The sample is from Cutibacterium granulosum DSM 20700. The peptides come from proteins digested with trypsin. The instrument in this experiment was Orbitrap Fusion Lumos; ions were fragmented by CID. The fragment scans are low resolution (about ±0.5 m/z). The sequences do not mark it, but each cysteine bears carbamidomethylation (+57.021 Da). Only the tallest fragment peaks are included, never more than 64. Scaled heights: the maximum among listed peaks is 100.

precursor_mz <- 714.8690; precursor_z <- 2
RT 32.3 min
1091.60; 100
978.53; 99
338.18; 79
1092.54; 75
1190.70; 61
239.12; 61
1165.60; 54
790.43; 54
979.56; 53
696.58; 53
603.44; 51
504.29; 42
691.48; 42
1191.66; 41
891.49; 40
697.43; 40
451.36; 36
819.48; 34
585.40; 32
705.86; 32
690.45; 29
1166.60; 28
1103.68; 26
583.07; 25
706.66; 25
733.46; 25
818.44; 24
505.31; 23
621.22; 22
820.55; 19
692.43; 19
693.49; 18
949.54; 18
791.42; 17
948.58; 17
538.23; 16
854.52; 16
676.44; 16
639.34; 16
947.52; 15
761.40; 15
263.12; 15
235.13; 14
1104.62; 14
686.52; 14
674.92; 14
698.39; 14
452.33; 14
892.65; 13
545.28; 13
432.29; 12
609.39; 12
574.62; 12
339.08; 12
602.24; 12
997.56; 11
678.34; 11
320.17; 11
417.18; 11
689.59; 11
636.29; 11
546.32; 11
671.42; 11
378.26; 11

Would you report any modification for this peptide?
No.

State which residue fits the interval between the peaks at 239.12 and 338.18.
The step is 99.06; valine (V) has residue mass 99.07 and matches it.

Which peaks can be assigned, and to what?
1091.60: y11
978.53: y10
338.18: b3
1092.54: y11 isotope
1190.70: y12
239.12: b2
1165.60: b12-H2O
790.43: y8
979.56: y10 isotope
1191.66: y12 isotope
891.49: y9
451.36: b4
705.86: prec-H2O++
1166.60: b12-H2O isotope
733.46: y7
791.42: y8 isotope
538.23: b5
676.44: y6
639.34: b6
452.33: b4 isotope
892.65: y9 isotope
545.28: y5
432.29: y4
997.56: b10
678.34: b7-H2O
320.17: b3-H2O

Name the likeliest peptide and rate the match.
THVLSTGGMLDAAR
Confidence in the match: very high, 99%
Competing matches: none in contention